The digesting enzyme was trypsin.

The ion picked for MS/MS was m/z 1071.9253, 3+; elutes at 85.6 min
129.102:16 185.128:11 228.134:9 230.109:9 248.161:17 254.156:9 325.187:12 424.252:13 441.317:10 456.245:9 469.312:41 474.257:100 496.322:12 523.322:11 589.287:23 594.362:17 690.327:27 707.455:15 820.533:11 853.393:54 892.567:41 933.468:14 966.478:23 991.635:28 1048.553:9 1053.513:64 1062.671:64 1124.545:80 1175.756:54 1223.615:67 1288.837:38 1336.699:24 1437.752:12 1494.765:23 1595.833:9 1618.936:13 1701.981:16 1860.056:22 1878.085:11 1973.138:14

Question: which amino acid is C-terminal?
Lysine, symbol K.

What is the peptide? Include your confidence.
KLNIPINVVALINDTTGTLVASLYTDPETK, 0.99

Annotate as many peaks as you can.
y2 at 248.161, y4 at 474.257, y5 at 589.287, y6 at 690.327, y7 at 853.393, y8 at 966.478, y9 at 1053.513, y10 at 1124.545, y11 at 1223.615, y12 at 1336.699, y13 at 1437.752, y14 at 1494.765, y15 at 1595.833, b4 at 469.312, b8 at 892.567, b9 at 991.635, b9++ at 496.322, b10 at 1062.671, b11 at 1175.756, b12 at 1288.837, b15 at 1618.936, b18 at 1878.085, y1-H2O at 129.102, y4-H2O at 456.245, b10-NH3++ at 523.322, b16-H2O at 1701.981, b18-H2O at 1860.056, b19-H2O at 1973.138, a4 at 441.317, AL internal at 185.128, LN internal at 228.134, NIP internal at 325.187, PINVVA internal at 594.362

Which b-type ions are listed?
b4, b8, b9, b10, b11, b12, b15 and b18.